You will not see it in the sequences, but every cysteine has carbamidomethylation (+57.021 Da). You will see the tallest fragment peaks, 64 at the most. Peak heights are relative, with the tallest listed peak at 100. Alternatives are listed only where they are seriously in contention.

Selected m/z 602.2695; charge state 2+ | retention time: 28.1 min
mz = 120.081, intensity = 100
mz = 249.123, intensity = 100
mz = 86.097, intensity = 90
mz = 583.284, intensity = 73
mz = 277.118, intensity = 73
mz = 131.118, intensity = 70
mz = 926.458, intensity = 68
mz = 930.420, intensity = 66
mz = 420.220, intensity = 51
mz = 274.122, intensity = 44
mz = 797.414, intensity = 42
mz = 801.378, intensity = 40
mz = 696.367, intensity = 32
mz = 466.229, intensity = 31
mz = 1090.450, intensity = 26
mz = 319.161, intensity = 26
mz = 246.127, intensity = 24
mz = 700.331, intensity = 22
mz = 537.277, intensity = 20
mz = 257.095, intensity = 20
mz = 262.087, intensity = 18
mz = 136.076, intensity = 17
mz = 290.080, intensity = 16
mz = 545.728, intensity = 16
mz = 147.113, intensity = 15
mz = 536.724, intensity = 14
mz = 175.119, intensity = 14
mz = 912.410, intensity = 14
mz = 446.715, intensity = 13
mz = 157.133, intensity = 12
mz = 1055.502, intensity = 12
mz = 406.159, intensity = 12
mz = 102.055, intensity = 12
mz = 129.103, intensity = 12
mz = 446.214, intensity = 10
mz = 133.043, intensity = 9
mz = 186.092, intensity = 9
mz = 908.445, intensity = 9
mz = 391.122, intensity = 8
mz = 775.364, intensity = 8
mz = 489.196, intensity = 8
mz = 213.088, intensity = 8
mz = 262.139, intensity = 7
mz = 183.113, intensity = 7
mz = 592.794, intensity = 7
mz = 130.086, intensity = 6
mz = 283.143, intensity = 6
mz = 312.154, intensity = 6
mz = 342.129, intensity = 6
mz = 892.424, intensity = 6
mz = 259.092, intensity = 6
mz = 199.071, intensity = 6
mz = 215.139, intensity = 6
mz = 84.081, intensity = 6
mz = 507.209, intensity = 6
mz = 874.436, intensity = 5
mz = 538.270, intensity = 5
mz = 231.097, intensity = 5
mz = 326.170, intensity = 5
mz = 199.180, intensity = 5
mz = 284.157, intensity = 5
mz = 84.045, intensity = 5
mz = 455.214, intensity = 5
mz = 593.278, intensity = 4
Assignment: LCETYAFGDK (0.99)
Modified residues: only the fixed ones
Precursor mass error: -2.8 ppm
Bond coverage: 8 of 9
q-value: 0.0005
Order not fixed by the main ion series: Y5-A6
Fragment ions:
mz = 120.081, intensity = 100, label = imm(F)
mz = 249.123, intensity = 100, label = none
mz = 86.097, intensity = 90, label = imm(L/I)
mz = 583.284, intensity = 73, label = none
mz = 277.118, intensity = 73, label = none
mz = 131.118, intensity = 70, label = none
mz = 926.458, intensity = 68, label = none
mz = 930.420, intensity = 66, label = y(8)
mz = 420.220, intensity = 51, label = none
mz = 274.122, intensity = 44, label = b(2)
mz = 797.414, intensity = 42, label = none
mz = 801.378, intensity = 40, label = y(7)
mz = 696.367, intensity = 32, label = none
mz = 466.229, intensity = 31, label = y(4)
mz = 1090.450, intensity = 26, label = y(9)
mz = 319.161, intensity = 26, label = y(3)
mz = 246.127, intensity = 24, label = a(2)
mz = 700.331, intensity = 22, label = y(6)
mz = 537.277, intensity = 20, label = none
mz = 257.095, intensity = 20, label = none
mz = 262.087, intensity = 18, label = internal-CE-CO
mz = 136.076, intensity = 17, label = imm(Y)
mz = 290.080, intensity = 16, label = internal-CE
mz = 545.728, intensity = 16, label = y(9)^2+
mz = 147.113, intensity = 15, label = y(1)
mz = 536.724, intensity = 14, label = y(9)-H2O^2+
mz = 175.119, intensity = 14, label = none
mz = 912.410, intensity = 14, label = y(8)-H2O
mz = 446.715, intensity = 13, label = none
mz = 157.133, intensity = 12, label = none
mz = 1055.502, intensity = 12, label = none
mz = 406.159, intensity = 12, label = none
mz = 102.055, intensity = 12, label = imm(E)
mz = 129.103, intensity = 12, label = y(1)-H2O
mz = 446.214, intensity = 10, label = none
mz = 133.043, intensity = 9, label = imm(C(cam))
mz = 186.092, intensity = 9, label = none
mz = 908.445, intensity = 9, label = none
mz = 391.122, intensity = 8, label = none
mz = 775.364, intensity = 8, label = none
mz = 489.196, intensity = 8, label = none
mz = 213.088, intensity = 8, label = internal-ET-H2O
mz = 262.139, intensity = 7, label = y(2)
mz = 183.113, intensity = 7, label = none
mz = 592.794, intensity = 7, label = none
mz = 130.086, intensity = 6, label = y(1)-NH3
mz = 283.143, intensity = 6, label = none
mz = 312.154, intensity = 6, label = none
mz = 342.129, intensity = 6, label = none
mz = 892.424, intensity = 6, label = none
mz = 259.092, intensity = 6, label = none
mz = 199.071, intensity = 6, label = none
mz = 215.139, intensity = 6, label = none
mz = 84.081, intensity = 6, label = imm(K-NH3)
mz = 507.209, intensity = 6, label = none
mz = 874.436, intensity = 5, label = none
mz = 538.270, intensity = 5, label = none
mz = 231.097, intensity = 5, label = internal-ET
mz = 326.170, intensity = 5, label = none
mz = 199.180, intensity = 5, label = none
mz = 284.157, intensity = 5, label = none
mz = 84.045, intensity = 5, label = imm(E-H2O)
mz = 455.214, intensity = 5, label = none
mz = 593.278, intensity = 4, label = none

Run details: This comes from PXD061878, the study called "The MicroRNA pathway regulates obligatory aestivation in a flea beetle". The sample originates from Psylliodes chrysocephalus. The digesting enzyme was trypsin. Spectra were acquired by HCD fragmentation; the instrument was Q Exactive.